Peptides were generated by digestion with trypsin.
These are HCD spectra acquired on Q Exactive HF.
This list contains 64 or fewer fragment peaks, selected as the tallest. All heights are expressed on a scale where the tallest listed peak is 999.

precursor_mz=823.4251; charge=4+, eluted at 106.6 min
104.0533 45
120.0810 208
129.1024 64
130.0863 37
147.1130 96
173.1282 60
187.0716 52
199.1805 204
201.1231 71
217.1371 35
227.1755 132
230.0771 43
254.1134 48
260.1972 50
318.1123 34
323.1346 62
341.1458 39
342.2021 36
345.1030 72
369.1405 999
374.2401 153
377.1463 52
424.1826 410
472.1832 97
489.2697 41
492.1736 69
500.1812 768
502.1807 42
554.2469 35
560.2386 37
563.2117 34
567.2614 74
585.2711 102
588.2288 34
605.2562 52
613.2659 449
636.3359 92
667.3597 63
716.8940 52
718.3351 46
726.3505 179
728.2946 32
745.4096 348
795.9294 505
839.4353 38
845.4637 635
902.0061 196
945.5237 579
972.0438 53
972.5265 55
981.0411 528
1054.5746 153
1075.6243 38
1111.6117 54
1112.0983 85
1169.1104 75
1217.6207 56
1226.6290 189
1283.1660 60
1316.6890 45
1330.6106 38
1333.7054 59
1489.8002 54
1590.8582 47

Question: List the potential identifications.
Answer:
1. (pyro)-QAADMILLDDNFASIVTGVEEGRLIFDNLK | very high

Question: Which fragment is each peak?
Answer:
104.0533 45 M immonium
120.0810 208 F immonium
129.1024 64 y1-H2O
130.0863 37 y1-NH3
147.1130 96 y1
173.1282 60 internal SI-CO
187.0716 52 internal AD
199.1805 204 internal IL-CO
201.1231 71 internal SI
217.1371 35 ?
227.1755 132 internal IL
230.0771 43 internal DN
254.1134 48 b3
260.1972 50 y2
318.1123 34 internal ADM
323.1346 62 ?
341.1458 39 a4
342.2021 36 internal LLD
345.1030 72 internal DDN
369.1405 999 b4
374.2401 153 y3
377.1463 52 internal DNF
424.1826 410 ?
472.1832 97 a5
489.2697 41 y4
492.1736 69 internal DDNF
500.1812 768 b5
502.1807 42 ?
554.2469 35 ?
560.2386 37 ?
563.2117 34 ?
567.2614 74 ?
585.2711 102 a6
588.2288 34 ?
605.2562 52 ?
613.2659 449 b6
636.3359 92 y5
667.3597 63 y11++
716.8940 52 y12++
718.3351 46 ?
726.3505 179 b7
728.2946 32 ?
745.4096 348 y13++
795.9294 505 y14++
839.4353 38 b8
845.4637 635 y15++
902.0061 196 y16++
945.5237 579 y17++
972.0438 53 y18-H2O++
972.5265 55 y18-NH3++
981.0411 528 y18++
1054.5746 153 y19++
1075.6243 38 y9
1111.6117 54 ?
1112.0983 85 ?
1169.1104 75 y21++
1217.6207 56 y22-H2O++
1226.6290 189 y22++
1283.1660 60 y23++
1316.6890 45 y11-NH3
1330.6106 38 b12
1333.7054 59 y11
1489.8002 54 y13
1590.8582 47 y14

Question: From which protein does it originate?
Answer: Sodium/potassium-transporting ATPase subunit alpha-1 (Atp1a1, Q8VDN2), residues 744 to 773; it is shared, with other genes numbering 3.

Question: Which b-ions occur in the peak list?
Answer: b3, b4, b5, b6, b7, b8 and b12.